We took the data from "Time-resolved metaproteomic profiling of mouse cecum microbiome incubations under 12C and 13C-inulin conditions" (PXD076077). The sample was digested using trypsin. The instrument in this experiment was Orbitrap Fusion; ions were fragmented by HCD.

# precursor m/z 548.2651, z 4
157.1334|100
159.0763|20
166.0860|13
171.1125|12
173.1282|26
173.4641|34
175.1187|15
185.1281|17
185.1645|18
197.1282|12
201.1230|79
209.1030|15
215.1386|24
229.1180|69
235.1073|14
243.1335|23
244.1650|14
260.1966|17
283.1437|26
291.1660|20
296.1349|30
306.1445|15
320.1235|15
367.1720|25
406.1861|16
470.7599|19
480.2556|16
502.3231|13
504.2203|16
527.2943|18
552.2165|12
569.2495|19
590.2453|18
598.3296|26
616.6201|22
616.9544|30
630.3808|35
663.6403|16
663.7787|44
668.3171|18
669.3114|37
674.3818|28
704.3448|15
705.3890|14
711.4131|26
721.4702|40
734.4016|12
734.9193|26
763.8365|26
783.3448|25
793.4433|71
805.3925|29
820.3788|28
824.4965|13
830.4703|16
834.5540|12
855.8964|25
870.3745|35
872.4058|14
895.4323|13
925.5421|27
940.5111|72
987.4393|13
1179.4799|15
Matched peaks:
- 175.12: y(1) +R
- 406.19: y(3) +AC[Carbamidomethyl]
- 569.25: y(4) +Y
- 668.32: y(5) +V
- 783.34: y(6) +D
- 870.37: y(7) +S
- 504.22: y(8)++ +H
- 1179.48: y(10) +GD
- 590.25: y(10)++
- 663.78: y(11)++ +F
- 763.84: y(13)++ +SI
- 820.38: y(14)++ +L
- 855.90: y(15)++ +A
- 616.62: y(16)+++ +H
- 669.31: y(18)+++ +AS
- 185.13: b(2) +AI
- 480.26: b(5) +ASH
- 552.22: y(4)-NH3
- 157.13: a(2)
- 296.13: int. ASH
- 320.12: int. FGD
- 367.17: int. ASHA
- 616.95: y(16)+++ iso1
ID: AIASHALSIFGDHSDVYAC[Carbamidomethyl]R (99%)
Precursor mass error: -0.5 ppm; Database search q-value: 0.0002; Residues whose order the peaks leave open: A1-I2, A3-S4, S8-I9, G11-D12, A18-C19